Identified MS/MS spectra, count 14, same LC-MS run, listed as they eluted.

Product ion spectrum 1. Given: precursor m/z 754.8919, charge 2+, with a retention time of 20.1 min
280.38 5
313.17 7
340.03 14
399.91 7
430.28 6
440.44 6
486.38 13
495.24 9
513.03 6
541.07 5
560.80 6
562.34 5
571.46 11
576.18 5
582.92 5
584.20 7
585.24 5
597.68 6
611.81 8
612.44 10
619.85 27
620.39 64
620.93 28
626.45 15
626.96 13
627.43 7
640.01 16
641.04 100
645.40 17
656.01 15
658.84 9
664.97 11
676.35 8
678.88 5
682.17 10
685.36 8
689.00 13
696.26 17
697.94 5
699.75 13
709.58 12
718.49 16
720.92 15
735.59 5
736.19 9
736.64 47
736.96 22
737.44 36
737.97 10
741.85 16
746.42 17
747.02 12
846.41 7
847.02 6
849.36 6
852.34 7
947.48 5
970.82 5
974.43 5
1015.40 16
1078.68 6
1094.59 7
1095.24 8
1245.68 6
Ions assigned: 846.41 -> y7+ | 947.48 -> y8+ | 1094.59 -> y9+ | 611.81 -> y10++ | 562.34 -> b5+ | 849.36 -> b8+ | 645.40 -> b6-H2O+
Best hit: TGKQFTEGERVEK
P(correct): 0.90
Monoisotopic mass: 1507.7631 Da | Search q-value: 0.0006

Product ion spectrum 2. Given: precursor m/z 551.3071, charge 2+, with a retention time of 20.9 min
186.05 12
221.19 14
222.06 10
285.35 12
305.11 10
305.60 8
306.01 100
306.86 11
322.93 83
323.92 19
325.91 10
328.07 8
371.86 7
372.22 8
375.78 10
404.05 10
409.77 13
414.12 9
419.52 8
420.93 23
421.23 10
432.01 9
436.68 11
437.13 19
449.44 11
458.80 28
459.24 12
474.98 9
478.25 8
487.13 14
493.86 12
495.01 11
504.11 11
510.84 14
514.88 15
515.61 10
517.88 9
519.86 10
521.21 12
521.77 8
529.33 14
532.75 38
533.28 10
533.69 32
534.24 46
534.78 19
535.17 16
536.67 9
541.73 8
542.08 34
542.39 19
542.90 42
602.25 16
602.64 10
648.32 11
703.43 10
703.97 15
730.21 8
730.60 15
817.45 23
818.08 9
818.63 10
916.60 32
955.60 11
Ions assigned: 602.25 -> y5+ | 730.60 -> y6+ | 817.45 -> y7+ | 916.60 -> y8+ | 458.80 -> y8++ | 186.05 -> b2+ | 285.35 -> b3+ | 372.22 -> b4+ | 371.86 -> b7++ | 542.08 -> parent-H2O++
Best hit: ANVSKELNAR
P(correct): 0.95
Monoisotopic mass: 1100.5938 Da | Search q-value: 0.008

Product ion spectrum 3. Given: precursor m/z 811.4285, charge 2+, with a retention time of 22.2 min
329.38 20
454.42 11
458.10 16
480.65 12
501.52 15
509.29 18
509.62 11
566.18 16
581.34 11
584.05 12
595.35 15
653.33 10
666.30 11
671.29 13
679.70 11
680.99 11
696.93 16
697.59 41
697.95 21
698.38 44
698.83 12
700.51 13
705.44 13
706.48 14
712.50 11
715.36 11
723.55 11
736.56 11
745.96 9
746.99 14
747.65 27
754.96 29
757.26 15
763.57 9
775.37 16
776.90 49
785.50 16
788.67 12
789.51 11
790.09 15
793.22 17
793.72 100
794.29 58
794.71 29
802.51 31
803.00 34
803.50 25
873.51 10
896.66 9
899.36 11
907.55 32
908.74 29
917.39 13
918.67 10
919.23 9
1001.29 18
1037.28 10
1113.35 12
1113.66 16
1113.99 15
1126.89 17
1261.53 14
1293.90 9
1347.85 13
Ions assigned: 509.29 -> y4+ | 705.44 -> y6+ | 907.55 -> y8+ | 454.42 -> y8++ | 329.38 -> b3+ | 458.10 -> b4+ | 715.36 -> b6+ | 917.39 -> b8+ | 1113.66 -> b10+ | 1347.85 -> b12+ | 698.38 -> b6-NH3+ | 899.36 -> b8-H2O+ | 802.51 -> parent-H2O++
Best hit: AKEEQETTPVFSKK
P(correct): 0.90
Monoisotopic mass: 1620.8359 Da | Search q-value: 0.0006

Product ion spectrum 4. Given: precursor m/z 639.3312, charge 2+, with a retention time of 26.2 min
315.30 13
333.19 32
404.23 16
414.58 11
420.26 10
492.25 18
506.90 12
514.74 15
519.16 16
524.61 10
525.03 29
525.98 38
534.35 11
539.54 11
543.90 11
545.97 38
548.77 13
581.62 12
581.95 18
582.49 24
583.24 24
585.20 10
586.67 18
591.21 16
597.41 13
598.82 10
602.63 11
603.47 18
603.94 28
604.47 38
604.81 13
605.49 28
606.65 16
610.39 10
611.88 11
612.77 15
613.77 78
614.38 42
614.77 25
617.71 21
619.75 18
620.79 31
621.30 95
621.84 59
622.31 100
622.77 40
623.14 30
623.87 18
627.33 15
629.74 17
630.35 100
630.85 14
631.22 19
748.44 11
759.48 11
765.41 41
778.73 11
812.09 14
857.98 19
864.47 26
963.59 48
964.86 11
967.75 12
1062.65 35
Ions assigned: 333.19 -> y3+ | 765.41 -> y7+ | 864.47 -> y8+ | 963.59 -> y9+ | 1062.65 -> y10+ | 315.30 -> b3+ | 759.48 -> b7+ | 630.35 -> parent-H2O++
Best hit: SKVVVMDADGTR
P(correct): 0.99
Monoisotopic mass: 1276.6445 Da | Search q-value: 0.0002

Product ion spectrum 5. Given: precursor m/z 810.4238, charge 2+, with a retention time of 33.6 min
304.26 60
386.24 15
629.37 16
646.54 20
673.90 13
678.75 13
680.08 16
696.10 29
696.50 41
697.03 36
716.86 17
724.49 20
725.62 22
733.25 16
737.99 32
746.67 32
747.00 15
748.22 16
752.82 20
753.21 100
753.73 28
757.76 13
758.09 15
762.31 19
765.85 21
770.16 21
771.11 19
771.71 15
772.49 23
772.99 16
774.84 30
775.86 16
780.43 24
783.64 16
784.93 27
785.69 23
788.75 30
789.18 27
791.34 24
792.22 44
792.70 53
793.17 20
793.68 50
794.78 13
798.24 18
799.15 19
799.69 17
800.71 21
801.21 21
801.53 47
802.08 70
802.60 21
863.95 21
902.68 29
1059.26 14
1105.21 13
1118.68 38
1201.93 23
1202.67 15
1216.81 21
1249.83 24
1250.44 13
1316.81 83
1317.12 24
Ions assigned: 646.54 -> y5+ | 774.84 -> y6+ | 902.68 -> y7+ | 1118.68 -> y9+ | 1249.83 -> y10+ | 725.62 -> y12++ | 1216.81 -> b11+ | 801.53 -> parent-H2O++ | 775.86 -> y6+ 13C
Best hit: VASLMSEKQELEQK
P(correct): 0.98
Monoisotopic mass: 1618.8236 Da | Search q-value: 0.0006

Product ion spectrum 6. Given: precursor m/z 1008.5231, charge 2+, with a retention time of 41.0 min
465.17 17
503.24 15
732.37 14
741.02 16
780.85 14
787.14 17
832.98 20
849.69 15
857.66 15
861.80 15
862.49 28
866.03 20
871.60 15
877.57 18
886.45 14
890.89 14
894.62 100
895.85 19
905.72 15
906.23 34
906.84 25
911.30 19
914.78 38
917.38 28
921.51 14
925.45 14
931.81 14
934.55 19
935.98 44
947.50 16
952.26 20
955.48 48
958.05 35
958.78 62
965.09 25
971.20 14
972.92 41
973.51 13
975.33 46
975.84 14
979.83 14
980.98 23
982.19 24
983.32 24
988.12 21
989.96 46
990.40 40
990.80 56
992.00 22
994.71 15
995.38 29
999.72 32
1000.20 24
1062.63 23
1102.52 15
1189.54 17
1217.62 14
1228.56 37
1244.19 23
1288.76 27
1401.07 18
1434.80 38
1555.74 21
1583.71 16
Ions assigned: 732.37 -> y7+ | 947.50 -> y9+ | 1062.63 -> y10+ | 1434.80 -> y14+ | 965.09 -> y18++ | 1583.71 -> b15+ | 465.17 -> b4-H2O+ | 999.72 -> parent-H2O++
Best hit: SFFTVSGEVDSKAIDKSAK
P(correct): 0.90
Monoisotopic mass: 2015.0211 Da | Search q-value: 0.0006

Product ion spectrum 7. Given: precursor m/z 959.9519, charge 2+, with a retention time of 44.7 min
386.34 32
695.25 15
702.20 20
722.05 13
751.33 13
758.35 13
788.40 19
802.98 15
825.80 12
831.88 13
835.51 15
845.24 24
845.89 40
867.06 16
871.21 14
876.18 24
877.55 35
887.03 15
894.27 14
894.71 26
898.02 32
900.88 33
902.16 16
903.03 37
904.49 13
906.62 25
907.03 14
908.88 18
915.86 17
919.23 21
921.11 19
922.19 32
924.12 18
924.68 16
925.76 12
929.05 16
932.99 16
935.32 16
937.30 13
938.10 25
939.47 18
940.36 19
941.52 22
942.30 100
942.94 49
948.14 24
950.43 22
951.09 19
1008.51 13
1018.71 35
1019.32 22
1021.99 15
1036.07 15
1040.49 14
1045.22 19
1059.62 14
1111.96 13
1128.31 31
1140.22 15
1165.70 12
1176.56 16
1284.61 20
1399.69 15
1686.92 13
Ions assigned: 751.33 -> y7+ | 1284.61 -> y12+ | 1399.69 -> y13+ | 877.55 -> b7+ | 887.03 -> b16++ or y16-H2O++ | 951.09 -> parent-H2O++
Best hit: KYVEDLESGFSSDVESK
P(correct): 0.90
Monoisotopic mass: 1917.8844 Da | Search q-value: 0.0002

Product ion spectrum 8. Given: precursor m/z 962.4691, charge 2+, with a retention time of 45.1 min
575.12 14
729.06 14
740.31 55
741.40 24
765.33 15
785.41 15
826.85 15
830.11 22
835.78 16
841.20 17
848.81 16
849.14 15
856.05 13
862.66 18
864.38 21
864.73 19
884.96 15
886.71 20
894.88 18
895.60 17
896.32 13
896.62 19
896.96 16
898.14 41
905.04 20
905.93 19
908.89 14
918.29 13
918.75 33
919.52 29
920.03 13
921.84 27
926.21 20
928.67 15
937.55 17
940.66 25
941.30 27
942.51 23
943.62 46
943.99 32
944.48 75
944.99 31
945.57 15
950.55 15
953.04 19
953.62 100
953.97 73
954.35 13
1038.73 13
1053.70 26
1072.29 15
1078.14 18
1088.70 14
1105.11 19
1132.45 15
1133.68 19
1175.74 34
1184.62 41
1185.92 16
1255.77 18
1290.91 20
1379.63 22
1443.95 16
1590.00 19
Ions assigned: 740.31 -> y5+ | 898.14 -> y15++ | 1184.62 -> b11+ | 1379.63 -> y11-NH3+ | 895.60 -> b9-H2O+ | 953.62 -> parent-H2O++ | 741.40 -> y5+ 13C
Best hit: ELATLNGTIRDEEFC(cam)R
P(correct): 0.90
Monoisotopic mass: 1922.9156 Da | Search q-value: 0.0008

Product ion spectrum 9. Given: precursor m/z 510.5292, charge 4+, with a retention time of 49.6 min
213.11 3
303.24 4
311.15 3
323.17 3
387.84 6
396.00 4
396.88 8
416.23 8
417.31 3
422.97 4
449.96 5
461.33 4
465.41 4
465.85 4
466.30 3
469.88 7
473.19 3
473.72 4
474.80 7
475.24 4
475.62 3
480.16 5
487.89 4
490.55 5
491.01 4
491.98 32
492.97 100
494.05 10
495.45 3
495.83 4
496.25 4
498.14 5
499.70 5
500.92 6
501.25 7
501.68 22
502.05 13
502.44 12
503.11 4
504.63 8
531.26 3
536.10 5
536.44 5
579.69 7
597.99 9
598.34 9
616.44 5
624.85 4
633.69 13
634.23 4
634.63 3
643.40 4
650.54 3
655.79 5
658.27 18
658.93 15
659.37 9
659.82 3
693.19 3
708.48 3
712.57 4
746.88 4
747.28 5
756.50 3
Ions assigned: 303.24 -> y2+ | 616.44 -> y5+ | 597.99 -> y10++ | 633.69 -> y11++ | 531.26 -> b5+ | 504.63 -> b14+++ | 416.23 -> y3+ or b4+
Best hit: KTSVDDQASQHLLSLLQR
P(correct): 0.99
Monoisotopic mass: 2038.0807 Da | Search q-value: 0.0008

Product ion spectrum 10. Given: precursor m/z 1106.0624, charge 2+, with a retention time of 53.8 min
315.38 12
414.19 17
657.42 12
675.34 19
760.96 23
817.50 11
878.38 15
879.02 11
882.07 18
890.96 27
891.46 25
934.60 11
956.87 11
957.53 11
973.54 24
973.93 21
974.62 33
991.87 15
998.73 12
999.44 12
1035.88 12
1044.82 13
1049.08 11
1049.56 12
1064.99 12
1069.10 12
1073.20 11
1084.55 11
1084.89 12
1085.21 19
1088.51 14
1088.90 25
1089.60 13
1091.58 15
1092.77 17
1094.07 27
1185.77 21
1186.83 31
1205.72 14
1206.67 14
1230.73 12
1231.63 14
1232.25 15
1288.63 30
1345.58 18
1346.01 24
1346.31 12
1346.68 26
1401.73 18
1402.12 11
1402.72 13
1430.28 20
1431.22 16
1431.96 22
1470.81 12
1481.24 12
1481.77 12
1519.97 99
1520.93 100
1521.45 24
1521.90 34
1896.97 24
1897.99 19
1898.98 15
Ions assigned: 315.38 -> y3+ | 973.54 -> y9+ | 1088.90 -> y10+ | 1519.97 -> y14+ | 998.73 -> y18++ | 1896.97 -> b17+ | 675.34 -> b6-NH3+ | 934.60 -> b8-H2O+ | 1049.56 -> b9-NH3+ | 414.19 -> b4-H2O+ or y4+ | 1520.93 -> y14+ 13C | 1897.99 -> b17+ 13C
Best hit: TNTDFLPYNGDGFKVQVPAK
P(correct): 0.90
Monoisotopic mass: 2210.1008 Da | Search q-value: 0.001 | Protein match: Oxygen-evolving enhancer protein 2-1, chloroplastic (PSBP1, Q42029)

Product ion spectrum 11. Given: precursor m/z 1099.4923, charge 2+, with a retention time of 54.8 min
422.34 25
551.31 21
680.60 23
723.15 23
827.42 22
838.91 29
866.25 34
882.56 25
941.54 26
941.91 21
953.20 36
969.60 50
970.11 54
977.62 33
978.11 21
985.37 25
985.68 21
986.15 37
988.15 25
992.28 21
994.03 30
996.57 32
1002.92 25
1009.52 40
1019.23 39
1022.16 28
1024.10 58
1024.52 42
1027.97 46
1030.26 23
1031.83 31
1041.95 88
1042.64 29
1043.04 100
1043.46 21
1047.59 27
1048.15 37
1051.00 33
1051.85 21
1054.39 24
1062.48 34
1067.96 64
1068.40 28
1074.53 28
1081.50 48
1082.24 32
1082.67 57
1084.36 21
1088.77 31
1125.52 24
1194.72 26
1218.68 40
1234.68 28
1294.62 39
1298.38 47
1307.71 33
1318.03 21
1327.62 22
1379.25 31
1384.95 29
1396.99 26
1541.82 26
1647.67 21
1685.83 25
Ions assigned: 422.34 -> y3+ | 551.31 -> y4+ | 827.42 -> y6+ | 941.54 -> y7+ | 969.60 -> y18++ | 1647.67 -> b16+
Best hit: M(ox)IGPVDADGDGNVNFEEFQK
P(correct): 0.90
Monoisotopic mass: 2196.9634 Da | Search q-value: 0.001 | Protein match: Probable calcium-binding protein CML27 (CML27, Q9LE22)

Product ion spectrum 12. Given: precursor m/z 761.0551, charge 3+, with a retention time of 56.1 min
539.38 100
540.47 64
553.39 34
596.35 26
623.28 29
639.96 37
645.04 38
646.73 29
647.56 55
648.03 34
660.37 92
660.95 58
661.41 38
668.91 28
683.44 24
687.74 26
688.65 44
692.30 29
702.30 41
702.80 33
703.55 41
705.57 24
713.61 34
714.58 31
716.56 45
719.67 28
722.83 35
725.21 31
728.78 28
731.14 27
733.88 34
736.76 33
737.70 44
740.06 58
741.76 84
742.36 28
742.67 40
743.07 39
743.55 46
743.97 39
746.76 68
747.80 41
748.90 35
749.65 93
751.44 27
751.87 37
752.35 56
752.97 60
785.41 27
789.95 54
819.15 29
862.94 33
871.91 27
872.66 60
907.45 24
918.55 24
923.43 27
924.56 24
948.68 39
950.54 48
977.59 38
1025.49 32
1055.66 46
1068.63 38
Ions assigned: 907.45 -> y8+ | 871.91 -> y15++ | 539.38 -> b5+ | 687.74 -> b12++
Best hit: THGSRRC(cam)FSTAIPGPC(cam)IVHK
P(correct): 0.90
Monoisotopic mass: 2280.1368 Da | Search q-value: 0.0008

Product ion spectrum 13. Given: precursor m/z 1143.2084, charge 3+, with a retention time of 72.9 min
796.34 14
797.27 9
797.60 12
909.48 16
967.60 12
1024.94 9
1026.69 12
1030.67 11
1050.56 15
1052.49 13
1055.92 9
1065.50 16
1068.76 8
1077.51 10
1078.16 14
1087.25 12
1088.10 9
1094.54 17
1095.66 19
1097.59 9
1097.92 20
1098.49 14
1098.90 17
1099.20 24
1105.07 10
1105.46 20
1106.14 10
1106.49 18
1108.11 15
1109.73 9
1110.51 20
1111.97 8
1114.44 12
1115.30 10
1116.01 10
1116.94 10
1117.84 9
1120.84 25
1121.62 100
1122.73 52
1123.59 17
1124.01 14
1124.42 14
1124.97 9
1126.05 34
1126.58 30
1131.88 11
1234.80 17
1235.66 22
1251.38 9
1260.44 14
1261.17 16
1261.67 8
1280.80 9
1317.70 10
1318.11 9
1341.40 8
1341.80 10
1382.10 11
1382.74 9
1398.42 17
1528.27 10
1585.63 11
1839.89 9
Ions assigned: 1121.62 -> y11+ | 1234.80 -> y12+ | 1097.92 -> b18++ | 909.48 -> y9+ or b7+ | 1260.44 -> y23++ or b21++ | 1122.73 -> y11+ 13C
Best hit: LFDEYQIDYIIHGDDPC(cam)VLPDGTDAYALAK
P(correct): 0.90
Monoisotopic mass: 3426.5966 Da | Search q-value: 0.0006 | Protein match: Ethanolamine-phosphate cytidylyltransferase (PECT1, Q9ZVI9)

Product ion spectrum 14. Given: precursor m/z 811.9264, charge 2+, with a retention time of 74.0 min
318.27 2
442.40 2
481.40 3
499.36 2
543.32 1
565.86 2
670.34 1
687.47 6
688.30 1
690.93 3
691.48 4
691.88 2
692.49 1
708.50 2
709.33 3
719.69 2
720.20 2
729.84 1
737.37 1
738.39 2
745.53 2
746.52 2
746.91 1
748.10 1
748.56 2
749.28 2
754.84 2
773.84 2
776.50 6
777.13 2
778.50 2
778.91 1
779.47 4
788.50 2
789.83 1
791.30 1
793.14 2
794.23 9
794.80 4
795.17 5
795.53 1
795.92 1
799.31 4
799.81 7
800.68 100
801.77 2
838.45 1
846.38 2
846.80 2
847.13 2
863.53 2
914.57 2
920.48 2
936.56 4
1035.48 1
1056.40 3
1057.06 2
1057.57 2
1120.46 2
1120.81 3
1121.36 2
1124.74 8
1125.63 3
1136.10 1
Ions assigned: 687.47 -> y6+ | 800.68 -> y7+ | 1124.74 -> y10+ | 499.36 -> b4+ | 709.33 -> b6+ | 936.56 -> b8+ | 481.40 -> b4-H2O+ | 691.48 -> b6-H2O+ | 688.30 -> y6+ 13C | 801.77 -> y7+ 13C | 1125.63 -> y10+ 13C
Best hit: AYTYPINIQELANL
P(correct): 0.90
Monoisotopic mass: 1621.8352 Da | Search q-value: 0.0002

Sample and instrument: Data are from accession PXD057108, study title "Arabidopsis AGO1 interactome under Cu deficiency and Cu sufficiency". The specimen is from Arabidopsis thaliana. The study searches for proteins interacting with ARGONAUTE 1 (AGO1) in Arabidopsis seedlings grown under copper deficiency or copper sufficiency. Twin-Strep-tagged AGO1 complexes from independent transgenic lines were affinity purified and identified by tandem MS, with a TST-GFP line as a control for nonspecific binding. Sample conditions: strain: Col-0; material: seedlings; time: 12 days growth; extract: Strep-Tactin affinity purification of TST-AGO1 complexes. Protease: trypsin. Data were collected with CID fragmentation on Orbitrap Fusion. Fragments were measured at unit resolution, so match them within 0.5 m/z.